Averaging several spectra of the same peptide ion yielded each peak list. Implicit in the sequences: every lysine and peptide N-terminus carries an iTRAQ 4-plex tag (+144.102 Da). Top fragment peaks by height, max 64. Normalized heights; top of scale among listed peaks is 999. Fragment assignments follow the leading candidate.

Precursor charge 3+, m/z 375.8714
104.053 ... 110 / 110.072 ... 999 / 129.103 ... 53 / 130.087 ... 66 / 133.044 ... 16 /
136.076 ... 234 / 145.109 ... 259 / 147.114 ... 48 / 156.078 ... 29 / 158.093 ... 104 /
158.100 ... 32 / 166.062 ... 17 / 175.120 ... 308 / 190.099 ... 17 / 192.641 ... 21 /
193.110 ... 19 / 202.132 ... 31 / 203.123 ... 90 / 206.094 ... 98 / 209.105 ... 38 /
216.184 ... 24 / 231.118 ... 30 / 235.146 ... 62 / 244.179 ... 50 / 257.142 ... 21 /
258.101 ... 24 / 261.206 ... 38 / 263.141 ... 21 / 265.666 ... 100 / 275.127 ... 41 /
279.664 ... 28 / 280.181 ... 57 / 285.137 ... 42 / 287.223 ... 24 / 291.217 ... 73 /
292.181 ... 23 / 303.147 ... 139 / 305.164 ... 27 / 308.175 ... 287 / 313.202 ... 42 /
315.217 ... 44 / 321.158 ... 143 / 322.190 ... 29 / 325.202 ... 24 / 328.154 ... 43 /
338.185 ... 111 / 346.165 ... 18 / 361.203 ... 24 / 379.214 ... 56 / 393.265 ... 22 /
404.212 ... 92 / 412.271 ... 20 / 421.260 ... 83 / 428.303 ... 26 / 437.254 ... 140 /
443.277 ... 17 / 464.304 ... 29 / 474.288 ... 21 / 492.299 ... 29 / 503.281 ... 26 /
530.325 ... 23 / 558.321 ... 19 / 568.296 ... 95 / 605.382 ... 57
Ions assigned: 175.120 -> y1, 338.185 -> y2, 437.254 -> y3, 568.296 -> y4, 308.175 -> b1, 421.260 -> b2, 558.321 -> b3, 279.664 -> b3++, 158.093 -> y1-NH3, 321.158 -> y2-NH3, 280.181 -> a1, 393.265 -> a2, 530.325 -> a3, 203.123 -> internal-MV-CO, 231.118 -> internal-MV, 235.146 -> internal-VY-CO, 263.141 -> internal-VY, 104.053 -> immonium M, 110.072 -> immonium H, 136.076 -> immonium Y, 145.109 -> cleaved tag
Proposed peptide: YIHMVYR
P(correct): 0.99
PTMs: only the fixed ones; Calculated monoisotopic mass: 1124.5923 Da; Bonds covered: 6 of 6; Stretches of unproven order: none

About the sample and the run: The sample originates from Plasmodium falciparum. Acquired with HCD fragmentation.